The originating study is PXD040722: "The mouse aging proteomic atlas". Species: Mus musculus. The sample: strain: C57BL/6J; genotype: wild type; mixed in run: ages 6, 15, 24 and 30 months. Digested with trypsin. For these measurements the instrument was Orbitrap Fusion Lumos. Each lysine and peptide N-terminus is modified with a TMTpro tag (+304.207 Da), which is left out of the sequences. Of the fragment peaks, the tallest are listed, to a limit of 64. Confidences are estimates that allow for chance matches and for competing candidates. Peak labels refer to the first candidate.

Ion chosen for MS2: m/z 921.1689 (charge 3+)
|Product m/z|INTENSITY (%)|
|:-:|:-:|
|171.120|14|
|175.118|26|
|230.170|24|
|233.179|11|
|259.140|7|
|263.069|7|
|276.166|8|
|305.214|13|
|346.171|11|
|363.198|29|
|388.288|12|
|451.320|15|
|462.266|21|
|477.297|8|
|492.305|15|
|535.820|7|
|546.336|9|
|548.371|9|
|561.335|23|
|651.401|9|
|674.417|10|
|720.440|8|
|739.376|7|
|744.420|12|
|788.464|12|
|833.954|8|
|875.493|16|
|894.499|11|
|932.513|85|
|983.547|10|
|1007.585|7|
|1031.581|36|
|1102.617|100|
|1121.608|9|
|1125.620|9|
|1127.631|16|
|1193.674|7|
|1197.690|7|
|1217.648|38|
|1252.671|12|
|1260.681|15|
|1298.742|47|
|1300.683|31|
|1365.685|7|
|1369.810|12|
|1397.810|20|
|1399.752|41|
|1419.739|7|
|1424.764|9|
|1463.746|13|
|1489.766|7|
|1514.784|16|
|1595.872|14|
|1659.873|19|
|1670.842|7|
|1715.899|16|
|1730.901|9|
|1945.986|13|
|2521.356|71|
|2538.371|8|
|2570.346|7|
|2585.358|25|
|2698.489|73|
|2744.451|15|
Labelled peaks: {"175.118": "y1+ +R", "276.166": "y2+ +T", "363.198": "y3+ +S", "462.266": "y4+ +V", "561.335": "y5+ +V", "674.417": "y6+ +I", "788.464": "y7+ +N", "875.493": "y8+ +S", "932.513": "y9+ +G", "1031.581": "y10+ +V", "1102.617": "y11+ +A", "1217.648": "y12+ +D", "1659.873": "b9+", "1730.901": "b10+ +A", "259.140": "y2-NH3+", "346.171": "y3-NH3+", "2570.346": "b19-NH3+", "305.214": "intact tag"}
Assignment: KTESIDVM(diox)DAVGSNIVVSTR
Reliability: 80%
Precursor neutral mass: 2760.485 Da